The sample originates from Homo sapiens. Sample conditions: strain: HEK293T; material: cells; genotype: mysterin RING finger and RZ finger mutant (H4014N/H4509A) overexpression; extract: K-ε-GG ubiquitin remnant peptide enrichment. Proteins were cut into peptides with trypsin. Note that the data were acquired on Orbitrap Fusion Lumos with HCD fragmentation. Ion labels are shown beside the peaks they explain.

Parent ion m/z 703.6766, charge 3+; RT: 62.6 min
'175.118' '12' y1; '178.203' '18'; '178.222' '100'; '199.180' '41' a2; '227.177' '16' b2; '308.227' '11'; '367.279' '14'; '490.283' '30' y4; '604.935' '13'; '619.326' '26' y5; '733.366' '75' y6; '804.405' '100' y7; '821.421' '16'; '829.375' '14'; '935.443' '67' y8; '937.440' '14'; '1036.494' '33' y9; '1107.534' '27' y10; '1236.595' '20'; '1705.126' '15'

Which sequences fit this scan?
  LLQM(ox)K(gg)EEATMANEALMR [firm]

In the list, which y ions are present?
y1, y4, y5, y6, y7, y8, y9 and y10.

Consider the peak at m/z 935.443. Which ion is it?
It is y8 at m/z 935.443: the last 8 residues (MANEALMR), charge 1+.

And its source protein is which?
Merlin (NF2, P35240), residues 360 to 376.